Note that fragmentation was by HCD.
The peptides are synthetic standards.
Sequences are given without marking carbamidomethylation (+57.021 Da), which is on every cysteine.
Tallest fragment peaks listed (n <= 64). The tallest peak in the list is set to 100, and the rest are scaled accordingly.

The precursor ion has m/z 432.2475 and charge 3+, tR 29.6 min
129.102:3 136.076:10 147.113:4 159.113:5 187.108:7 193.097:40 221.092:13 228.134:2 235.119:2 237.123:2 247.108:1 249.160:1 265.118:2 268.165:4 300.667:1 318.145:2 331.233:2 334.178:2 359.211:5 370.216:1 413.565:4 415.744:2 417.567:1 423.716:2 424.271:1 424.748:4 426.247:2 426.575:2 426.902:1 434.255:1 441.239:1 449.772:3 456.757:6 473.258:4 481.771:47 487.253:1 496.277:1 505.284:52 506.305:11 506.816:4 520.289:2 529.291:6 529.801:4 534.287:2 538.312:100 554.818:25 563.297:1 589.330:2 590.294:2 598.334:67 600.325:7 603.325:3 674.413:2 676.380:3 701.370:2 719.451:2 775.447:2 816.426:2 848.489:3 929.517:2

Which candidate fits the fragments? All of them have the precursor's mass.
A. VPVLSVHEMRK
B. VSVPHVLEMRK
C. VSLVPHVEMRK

Answer: B, VSVPHVLEMRK.

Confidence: almost certain, 99%
Assignments: y1 at 147.11; y3 at 434.26; y4 at 563.30; y5 at 676.38; y6 at 775.45; y7^2+ at 456.76; y8^2+ at 505.28; y9^2+ at 554.82; y9^3+ at 370.22; y10^2+ at 598.33; b2 at 187.11; b5 at 520.29; y1-H2O at 129.10; y8-H2O^2+ at 496.28; y10-H2O^2+ at 589.33; b3-H2O at 268.17; a2 at 159.11; parent-H2O^3+ at 426.25; parent-NH3^3+ at 426.58